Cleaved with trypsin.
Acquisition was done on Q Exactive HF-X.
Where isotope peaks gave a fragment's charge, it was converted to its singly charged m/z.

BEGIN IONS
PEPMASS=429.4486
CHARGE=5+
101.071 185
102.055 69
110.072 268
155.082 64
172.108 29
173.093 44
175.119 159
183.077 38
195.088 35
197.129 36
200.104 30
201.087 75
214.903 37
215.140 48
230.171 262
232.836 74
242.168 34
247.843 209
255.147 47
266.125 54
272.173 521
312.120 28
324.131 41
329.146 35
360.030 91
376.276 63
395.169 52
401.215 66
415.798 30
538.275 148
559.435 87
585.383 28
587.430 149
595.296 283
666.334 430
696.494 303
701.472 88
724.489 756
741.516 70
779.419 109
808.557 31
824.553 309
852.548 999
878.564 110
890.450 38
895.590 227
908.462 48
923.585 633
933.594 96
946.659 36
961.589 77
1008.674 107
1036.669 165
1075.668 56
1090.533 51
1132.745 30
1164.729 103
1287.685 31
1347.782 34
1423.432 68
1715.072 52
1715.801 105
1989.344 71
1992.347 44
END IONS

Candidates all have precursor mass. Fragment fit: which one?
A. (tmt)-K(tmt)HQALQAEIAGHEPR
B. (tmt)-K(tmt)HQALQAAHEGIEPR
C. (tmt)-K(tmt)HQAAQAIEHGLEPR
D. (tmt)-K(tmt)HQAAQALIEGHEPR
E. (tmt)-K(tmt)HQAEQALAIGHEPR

Answer: A ((tmt)-K(tmt)HQALQAEIAGHEPR).

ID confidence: firm
What each peak is: {"b3": 852.548, "b2": 724.489, "b4": 923.585, "y2": 272.173, "y6": 666.334, "a3": 824.553, "a2": 696.494, "y5": 595.296, "immonium H": 110.072, "whole tag": 230.171, "a4": 895.590, "immonium Q": 101.071, "b5": 1036.669, "y1": 175.119, "b1": 587.430, "y4": 538.275, "y7": 779.419, "a5": 1008.674, "b6": 1164.729, "a1": 559.435, "int(AE)": 201.087, "immonium E": 102.055, "y3": 401.215, "int(HQ)": 266.125, "int(AGHE)": 395.169, "y10-NH3": 1090.533, "y8": 908.462, "y2-NH3": 255.147, "int(AE-CO)": 173.093, "int(GHE)": 324.131, "y8-H2O": 890.450, "int(AE-H2O)": 183.077, "int(QAE)": 329.146, "int(GH)": 195.088, "b8-NH3": 1347.782, "b2^3+": 242.168, "int(QA)": 200.104, "int(QA-CO)": 172.108}